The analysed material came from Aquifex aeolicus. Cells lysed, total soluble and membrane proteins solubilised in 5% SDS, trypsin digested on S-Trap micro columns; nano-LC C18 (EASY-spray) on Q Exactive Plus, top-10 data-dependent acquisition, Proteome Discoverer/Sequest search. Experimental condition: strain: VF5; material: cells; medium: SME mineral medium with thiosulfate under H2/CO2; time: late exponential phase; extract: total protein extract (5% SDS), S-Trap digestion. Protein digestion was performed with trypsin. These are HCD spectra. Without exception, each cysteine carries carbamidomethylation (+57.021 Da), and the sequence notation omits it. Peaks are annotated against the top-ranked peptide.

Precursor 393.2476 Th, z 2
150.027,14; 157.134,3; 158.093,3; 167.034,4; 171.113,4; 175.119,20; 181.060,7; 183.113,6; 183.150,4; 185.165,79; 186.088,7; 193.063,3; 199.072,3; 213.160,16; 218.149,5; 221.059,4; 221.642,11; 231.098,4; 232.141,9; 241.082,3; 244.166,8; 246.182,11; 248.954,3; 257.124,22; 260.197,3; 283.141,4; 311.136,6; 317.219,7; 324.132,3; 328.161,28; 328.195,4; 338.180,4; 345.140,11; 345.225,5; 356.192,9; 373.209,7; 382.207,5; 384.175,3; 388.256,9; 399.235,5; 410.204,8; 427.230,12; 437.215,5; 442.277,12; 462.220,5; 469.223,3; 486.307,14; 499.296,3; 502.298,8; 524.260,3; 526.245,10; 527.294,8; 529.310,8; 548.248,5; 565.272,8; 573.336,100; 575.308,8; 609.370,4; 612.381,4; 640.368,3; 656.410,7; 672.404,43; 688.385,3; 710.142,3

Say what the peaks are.
246.18 → y2 +VK
317.22 → y3 +A
388.26 → y4 +A
502.30 → y5 +N
573.34 → y6 +A
672.40 → y7 +V
213.16 → b2 +IV
328.20 → y7-NH3++
185.17 → a2
158.09 → AN-CO internal
171.11 → VA internal
186.09 → AN internal
257.12 → ANA internal
328.16 → ANAA internal
356.19 → VANA internal

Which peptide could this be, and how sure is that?
IVANAAVK
Est. probability: 99%